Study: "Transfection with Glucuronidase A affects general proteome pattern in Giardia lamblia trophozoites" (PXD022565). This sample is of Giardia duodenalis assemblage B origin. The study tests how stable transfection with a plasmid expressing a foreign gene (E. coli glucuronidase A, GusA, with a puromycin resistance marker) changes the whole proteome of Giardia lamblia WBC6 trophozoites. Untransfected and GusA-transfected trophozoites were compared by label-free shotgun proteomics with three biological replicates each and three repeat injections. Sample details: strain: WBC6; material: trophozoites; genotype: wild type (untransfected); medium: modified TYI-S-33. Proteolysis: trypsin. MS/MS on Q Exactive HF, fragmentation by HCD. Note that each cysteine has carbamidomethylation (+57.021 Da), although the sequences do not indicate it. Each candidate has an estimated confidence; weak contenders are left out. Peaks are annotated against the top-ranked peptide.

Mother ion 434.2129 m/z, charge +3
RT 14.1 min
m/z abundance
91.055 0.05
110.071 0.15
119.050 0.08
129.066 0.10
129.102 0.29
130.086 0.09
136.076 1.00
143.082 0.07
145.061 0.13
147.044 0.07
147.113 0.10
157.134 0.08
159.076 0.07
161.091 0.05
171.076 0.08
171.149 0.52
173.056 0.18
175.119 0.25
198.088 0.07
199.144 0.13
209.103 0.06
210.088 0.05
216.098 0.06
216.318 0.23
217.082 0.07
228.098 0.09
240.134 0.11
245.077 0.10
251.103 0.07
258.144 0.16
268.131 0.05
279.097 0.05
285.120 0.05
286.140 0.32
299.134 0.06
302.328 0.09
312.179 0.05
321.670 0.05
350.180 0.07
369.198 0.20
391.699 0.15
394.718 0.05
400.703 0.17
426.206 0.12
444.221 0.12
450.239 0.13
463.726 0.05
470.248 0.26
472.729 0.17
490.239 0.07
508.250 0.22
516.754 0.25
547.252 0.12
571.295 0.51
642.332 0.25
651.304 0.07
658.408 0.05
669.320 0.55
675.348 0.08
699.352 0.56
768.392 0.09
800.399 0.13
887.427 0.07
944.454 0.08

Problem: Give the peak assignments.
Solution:
m/z 175.12: y1 +R
m/z 312.18: y2 +H
m/z 369.20: y3 +G
m/z 470.25: y4 +T
m/z 571.30: y5 +T
m/z 642.33: y6 +A
m/z 321.67: y6(2+)
m/z 699.35: y7 +G
m/z 350.18: y7(2+)
m/z 800.40: y8 +T
m/z 400.70: y8(2+)
m/z 887.43: y9 +S
m/z 444.22: y9(2+)
m/z 944.45: y10 +G
m/z 472.73: y10(2+)
m/z 508.25: y11(2+) +A
m/z 173.06: b2 +DG
m/z 286.14: b3 +L
m/z 391.70: y8-18(2+)
m/z 463.73: y10-18(2+)
m/z 268.13: b3-18
m/z 145.06: a2
m/z 258.14: a3
m/z 129.07: int. AG
m/z 159.08: int. TG
m/z 198.09: int. AGS-18
m/z 216.10: int. AGS
m/z 110.07: Imm-H

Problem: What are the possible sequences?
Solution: DGLAGSTGATTGHR, 99%

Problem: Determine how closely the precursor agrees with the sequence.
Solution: Calc. m/z 434.2129, error +0.1 ppm.

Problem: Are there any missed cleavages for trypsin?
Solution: Count: 0.